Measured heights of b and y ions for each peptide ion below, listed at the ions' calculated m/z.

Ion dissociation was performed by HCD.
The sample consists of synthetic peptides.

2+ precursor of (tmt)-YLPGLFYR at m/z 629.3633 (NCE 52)
175.119(550) y1
338.182(90) y2
393.234(1000) b1
485.251(40) y3
506.318(540) b2
598.335(20) y4
603.370(40) b3
655.356(20) y5
660.392(260) b4
752.409(50) y6
773.476(20) b5

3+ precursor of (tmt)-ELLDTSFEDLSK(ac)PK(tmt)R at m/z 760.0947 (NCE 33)
175.119(70) y1
315.218(60) y3++
359.213(180) b1
400.271(30) y4++
443.787(30) y5++
472.297(110) b2
500.329(1000) y6++
557.843(140) y7++
585.381(70) b3
622.364(20) y8++
629.430(60) y3
695.898(30) y9++
700.408(190) b4
739.414(40) y10++
789.938(230) y11++
799.535(10) y4
801.456(30) b5
847.452(60) y12++
886.567(20) y5
888.488(30) b6
903.994(50) y13++
960.536(60) y14++
999.651(10) y6
1035.556(10) b7
1052.583(40) b14++
1114.678(10) y7
1164.599(20) b8
1279.625(80) b9

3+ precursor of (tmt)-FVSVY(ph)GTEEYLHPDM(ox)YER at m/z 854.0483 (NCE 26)
175.119(160) y1
304.162(50) y2
377.239(60) b1
476.307(110) b2
482.203(340) y7++
563.339(50) b3
614.260(80) y4
620.277(140) y9++
662.407(110) b4
684.798(60) y10++
826.340(1000) y6
828.354(80) y13++
867.903(850) b12++
905.437(70) b5
963.399(290) y7
973.942(120) b14++
1042.919(80) y16++
1076.483(60) y8
1092.453(70) y17++
1192.549(80) b8
1193.513(160) b17++
1321.591(140) b9
1484.655(90) b10
1597.739(190) b11

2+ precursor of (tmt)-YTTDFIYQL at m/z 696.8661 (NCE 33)
132.102(30) y1
260.160(120) y2
393.234(40) b1
423.224(60) y3
494.281(30) b2
595.329(30) b3
710.356(580) b4
857.424(1000) b5
970.508(940) b6
1133.572(210) b7

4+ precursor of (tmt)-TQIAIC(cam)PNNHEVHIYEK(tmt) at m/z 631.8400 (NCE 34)
331.218(40) b1
334.694(20) y3++
376.276(250) y1
459.276(440) b2
459.766(30) y5++
505.318(290) y2
509.300(30) y6++
536.949(90) y11+++
572.361(530) b3
581.965(40) b13+++
590.293(40) y12+++
642.351(110) y8++
643.398(1000) b4
668.382(680) y3
689.859(30) b10++
699.372(50) y9++
754.380(180) b11++
756.482(470) b5
781.466(210) y4
803.914(150) b12++
804.920(780) y11++
872.444(120) b13++
884.936(170) y12++
916.512(120) b6
918.525(270) y5
941.478(70) y13++
1017.593(120) y6
1146.636(40) y7

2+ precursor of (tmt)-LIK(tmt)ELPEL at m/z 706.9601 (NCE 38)
261.145(20) y2
343.254(170) b1
358.197(210) y3
456.338(90) b2
471.823(1000) b4++
528.365(860) b5++
576.891(70) b6++
641.413(320) b7++
813.596(30) b3
942.639(110) b4
957.582(50) y6
1055.723(90) b5
1070.666(40) y7

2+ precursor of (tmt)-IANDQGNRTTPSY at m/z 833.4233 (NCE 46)
182.081(130) y1
269.113(350) y2
343.254(1000) b1
366.166(470) y3
414.291(430) b2
467.214(50) y4
528.334(290) b3
549.796(30) b8++
643.361(700) b4
724.362(30) y6
771.420(100) b5
828.441(70) b6
895.427(40) y8
942.484(90) b7
1023.485(120) y9
1138.512(20) y10
1323.592(20) y12

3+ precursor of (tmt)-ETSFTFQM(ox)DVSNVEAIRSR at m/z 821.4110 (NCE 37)
175.119(340) y1
262.151(160) y2
266.172(30) y4++
301.690(360) y5++
359.213(310) b1
415.746(80) y7++
418.252(50) y3
460.260(130) b2
472.767(150) y8++
516.283(160) y9++
547.292(310) b3
565.817(1000) y10++
602.373(100) y5
623.331(100) y11++
694.361(430) b4
731.416(160) y6
795.409(900) b5
830.484(60) y7
942.477(340) b6
944.527(110) y8
1031.559(150) y9
1070.536(210) b7
1130.628(80) y10
1768.865(40) y15

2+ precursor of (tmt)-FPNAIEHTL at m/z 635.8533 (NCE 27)
233.150(70) y2
370.208(240) y3
377.239(120) b1
499.251(90) y4
519.782(800) b7++
570.306(1000) b8++
588.334(30) b3
612.335(10) y5
659.371(120) b4
772.456(180) b5
894.468(40) y8
901.498(410) b6
1038.557(30) b7

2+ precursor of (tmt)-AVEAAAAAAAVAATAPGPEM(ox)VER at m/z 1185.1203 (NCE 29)
175.119(110) y1
301.207(130) b1
400.276(150) b2
529.318(310) b3
600.355(290) b4
671.393(450) b5
742.430(500) b6
813.467(620) b7
884.504(590) b8
930.435(1000) y8
955.541(580) b9
1001.472(330) y9
1026.578(500) b10
1102.520(280) y10
1125.646(550) b11
1173.557(330) y11
1196.684(410) b12
1244.594(550) y12
1267.721(350) b13
1343.662(240) y13
1368.768(280) b14
1414.699(320) y14
1439.806(150) b15
1485.737(350) y15
1556.774(260) y16
1627.811(220) y17
1698.848(170) y18
1769.885(150) y19
1840.922(60) y20

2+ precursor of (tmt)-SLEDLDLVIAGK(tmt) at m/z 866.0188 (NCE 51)
317.202(1000) b1
376.276(150) y1
430.286(320) b2
433.297(220) y2
504.334(200) y3
559.329(330) b3
617.418(80) y4
674.356(930) b4
716.487(20) y5
787.440(110) b5
902.467(780) b6
1015.551(50) b7

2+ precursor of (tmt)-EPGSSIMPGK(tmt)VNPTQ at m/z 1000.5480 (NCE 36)
147.076(100) y1
248.124(70) y2
345.177(130) y3
359.213(1000) b1
456.266(30) b2
459.220(30) y4
513.287(30) b3
600.319(100) b4
687.351(180) b5
721.908(340) b10++
771.442(190) b11++
800.435(220) b6
821.445(40) y14++
828.463(510) b12++
876.990(40) b13++
915.546(40) y6
927.513(70) b14++
931.476(300) b7
972.568(50) y7
1069.620(450) y8
1200.661(130) y9
1442.808(20) b10
1641.883(90) y14
1655.919(30) b12